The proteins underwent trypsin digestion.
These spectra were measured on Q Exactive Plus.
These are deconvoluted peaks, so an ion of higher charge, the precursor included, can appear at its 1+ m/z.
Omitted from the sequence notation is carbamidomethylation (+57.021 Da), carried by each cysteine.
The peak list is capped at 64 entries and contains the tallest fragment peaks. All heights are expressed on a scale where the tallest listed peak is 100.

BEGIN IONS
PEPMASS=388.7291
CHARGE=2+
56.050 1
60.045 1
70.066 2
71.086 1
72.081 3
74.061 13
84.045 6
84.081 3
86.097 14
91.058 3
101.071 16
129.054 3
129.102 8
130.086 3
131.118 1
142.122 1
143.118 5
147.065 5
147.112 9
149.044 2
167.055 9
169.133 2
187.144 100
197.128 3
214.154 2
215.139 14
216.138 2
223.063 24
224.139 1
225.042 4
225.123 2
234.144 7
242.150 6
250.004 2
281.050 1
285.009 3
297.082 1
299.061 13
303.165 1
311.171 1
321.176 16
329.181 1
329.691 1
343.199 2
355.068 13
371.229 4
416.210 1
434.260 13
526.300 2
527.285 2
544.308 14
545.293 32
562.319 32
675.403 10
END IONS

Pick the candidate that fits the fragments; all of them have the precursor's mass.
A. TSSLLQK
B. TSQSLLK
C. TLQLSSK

Pick C, TLQLSSK. Matches among the b and y ions: 2 for A, 2 for B and 8 for C.

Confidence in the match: firm
Annotation:
ion	m/z
y1	147.11
y2	234.14
y3	321.18
y4	434.26
y5	562.32
y6	675.40
b2	215.14
b3	343.20
y1-H2O	129.10
y1-NH3	130.09
y3-H2O	303.17
y5-H2O	544.31
y5-NH3	545.29
y6-NH3²⁺	329.69
b2-H2O	197.13
a1	74.06
a2	187.14
LQ-CO internal	214.15
LQ internal	242.15
QLS-H2O internal	311.17
QLS internal	329.18
QLSS internal	416.21
Imm-S	60.05
Imm-Q-NH3	84.05
Imm-K-NH3	84.08
Imm-L/I	86.10
Imm-Q	101.07